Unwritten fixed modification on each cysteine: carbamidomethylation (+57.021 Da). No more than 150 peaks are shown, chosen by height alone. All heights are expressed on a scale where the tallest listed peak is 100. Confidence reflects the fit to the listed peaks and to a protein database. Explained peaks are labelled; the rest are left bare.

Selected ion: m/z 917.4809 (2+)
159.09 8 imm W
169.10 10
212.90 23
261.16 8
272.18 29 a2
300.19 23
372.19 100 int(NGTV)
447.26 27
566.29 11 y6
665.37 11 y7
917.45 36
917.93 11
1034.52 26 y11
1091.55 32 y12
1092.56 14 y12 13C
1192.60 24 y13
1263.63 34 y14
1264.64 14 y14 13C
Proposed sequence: WITAVATGPNGTVGFASGK
Posterior probability: 90%
Calculated mass: 1832.9421 Da; Mass error: +2.8 ppm; Matched intensity: 69%; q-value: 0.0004; Source protein: WD-repeat family protein (BruAb2_0246, Q579K1); Species: Brucella abortus

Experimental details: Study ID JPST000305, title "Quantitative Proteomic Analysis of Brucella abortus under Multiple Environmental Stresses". The analysed material came from Brucella abortus. Proteins were proteolysed with trypsin. The instrument was Q Exactive.